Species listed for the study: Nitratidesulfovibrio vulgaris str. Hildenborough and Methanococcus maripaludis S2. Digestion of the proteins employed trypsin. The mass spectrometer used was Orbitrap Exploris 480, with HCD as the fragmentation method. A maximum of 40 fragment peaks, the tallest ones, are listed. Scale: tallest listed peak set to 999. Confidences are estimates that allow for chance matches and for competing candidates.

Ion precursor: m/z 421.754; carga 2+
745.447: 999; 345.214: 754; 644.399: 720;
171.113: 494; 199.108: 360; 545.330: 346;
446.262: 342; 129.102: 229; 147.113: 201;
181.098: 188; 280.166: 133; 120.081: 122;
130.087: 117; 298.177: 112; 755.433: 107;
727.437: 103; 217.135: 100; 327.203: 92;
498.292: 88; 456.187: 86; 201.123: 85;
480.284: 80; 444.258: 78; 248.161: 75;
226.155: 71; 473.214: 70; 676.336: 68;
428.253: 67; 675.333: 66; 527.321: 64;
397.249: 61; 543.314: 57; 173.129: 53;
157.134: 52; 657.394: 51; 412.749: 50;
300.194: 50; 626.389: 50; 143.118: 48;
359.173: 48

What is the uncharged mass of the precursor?
From (m/z − 1.00728) × 2 we get 841.493 Da.

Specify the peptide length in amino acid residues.
Residue count: 8.

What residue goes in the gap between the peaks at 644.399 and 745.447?
The match is threonine (T): gap 101.048, residue mass 101.048.

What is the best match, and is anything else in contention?
  PTVVTPTK - 0.99

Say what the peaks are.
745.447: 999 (y7+); 345.214: 754 (y3+); 644.399: 720 (y6+);
171.113: 494 (a2+); 199.108: 360 (b2+); 545.330: 346 (y5+);
446.262: 342 (y4+); 129.102: 229 (y1-H2O+); 147.113: 201 (y1+);
181.098: 188 (b2-H2O+); 280.166: 133 (b3-H2O+); 120.081: 122 (n/a);
130.087: 117 (y1-NH3+); 298.177: 112 (b3+); 755.433: 107 (n/a);
727.437: 103 (y7-H2O+); 217.135: 100 (n/a); 327.203: 92 (y3-H2O+);
498.292: 88 (b5+); 456.187: 86 (n/a); 201.123: 85 (int. TV);
480.284: 80 (b5-H2O+); 444.258: 78 (n/a); 248.161: 75 (y2+);
226.155: 71 (n/a); 473.214: 70 (n/a); 676.336: 68 (n/a);
428.253: 67 (y4-H2O+); 675.333: 66 (n/a); 527.321: 64 (y5-H2O+);
397.249: 61 (b4+); 543.314: 57 (n/a); 173.129: 53 (int. TV-CO);
157.134: 52 (n/a); 657.394: 51 (n/a); 412.749: 50 (parent-H2O++);
300.194: 50 (int. TVV); 626.389: 50 (y6-H2O+); 143.118: 48 (n/a);
359.173: 48 (n/a)

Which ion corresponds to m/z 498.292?
At m/z 498.292 the ion is b5+, which denotes the first 5 residues (PTVVT), charge 1+.

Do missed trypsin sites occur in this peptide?
No missed cleavages.

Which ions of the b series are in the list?
b2, b3, b4 and b5.

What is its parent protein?
Tetrahydromethanopterin S-methyltransferase subunit G (mtrG, Q6LWY8, Methanococcus maripaludis), residues 5 to 12.